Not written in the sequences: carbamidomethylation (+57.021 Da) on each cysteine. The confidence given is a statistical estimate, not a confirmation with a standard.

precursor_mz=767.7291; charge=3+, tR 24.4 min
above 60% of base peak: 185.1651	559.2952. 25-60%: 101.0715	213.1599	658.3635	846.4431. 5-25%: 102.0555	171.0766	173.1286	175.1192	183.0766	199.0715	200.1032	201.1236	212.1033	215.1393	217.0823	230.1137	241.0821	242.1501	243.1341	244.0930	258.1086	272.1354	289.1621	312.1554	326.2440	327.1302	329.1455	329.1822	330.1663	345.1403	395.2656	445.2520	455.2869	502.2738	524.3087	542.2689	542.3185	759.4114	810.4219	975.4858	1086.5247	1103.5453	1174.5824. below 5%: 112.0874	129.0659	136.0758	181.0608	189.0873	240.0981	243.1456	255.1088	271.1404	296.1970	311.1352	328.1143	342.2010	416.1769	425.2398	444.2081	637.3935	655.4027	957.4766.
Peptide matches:
1. IVLESLQDTQAQESTVGGGVNR: 99%
Modifications: none
Chemical formula: C95H161N29O37
Mass error: +2.0 ppm
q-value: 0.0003
Species: Mus musculus
Residues the ladder does not order: I1-V2, Q7-Q10, G19-V20
What each peak is: 559.2952 -> y6+ | 185.1651 -> a2+ | 213.1599 -> b2+ | 846.4431 -> y9+ | 658.3635 -> y7+ | 101.0715 -> imm(Q) | 975.4858 -> y10+ | 175.1192 -> y1+ | 759.4114 -> y8+ | 502.2738 -> y5+ | 243.1341 -> int. LE | 200.1032 -> int. QA | 312.1554 -> int. LES-H2O | 173.1286 -> int. SL-CO | 327.1302 -> int. QDT-H2O | 330.1663 -> int. LES | 272.1354 -> y2-NH3+ | 230.1137 -> int. TQ | 326.2440 -> b3+ | 1103.5453 -> y11+ | 258.1086 -> int. QE | 199.0715 -> int. ES-H2O | 1174.5824 -> y12+ | 445.2520 -> y4+ | 345.1403 -> int. QDT | 542.2689 -> y6-NH3+ | 244.0930 -> int. QD | 201.1236 -> int. SL | 542.3185 -> b5+ | 524.3087 -> b5-H2O+ | 217.0823 -> int. ES | 455.2869 -> b4+ | 212.1033 -> int. TQ-H2O | 171.0766 -> int. ST-H2O | 289.1621 -> y2+ | 215.1393 -> int. LE-CO | 242.1501 -> int. LQ | 102.0555 -> imm(E) | 329.1455 -> int. AQE | 329.1822 -> int. SLQ | 1086.5247 -> y11-NH3+ | 637.3935 -> b6-H2O+ | 189.0873 -> int. ST | 342.2010 -> int. VLE | 240.0981 -> int. QE-H2O | 957.4766 -> y10-H2O+ | 655.4027 -> b6+ | 416.1769 -> int. DTQA | 271.1404 -> int. GVN | 112.0874 -> imm(R-NH3) | 444.2081 -> int. SLQD | 311.1352 -> int. AQE-H2O

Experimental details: Sample: Mus musculus. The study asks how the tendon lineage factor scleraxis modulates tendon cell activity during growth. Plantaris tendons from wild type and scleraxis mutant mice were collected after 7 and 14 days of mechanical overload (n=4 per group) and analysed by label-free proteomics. Sample conditions: material: plantaris tendon; genotype: wild type; treatment: mechanical overload; time: 14 days overload; extract: 4 M guanidine-HCl soluble fraction. Digested with trypsin. Data were collected on Q Exactive.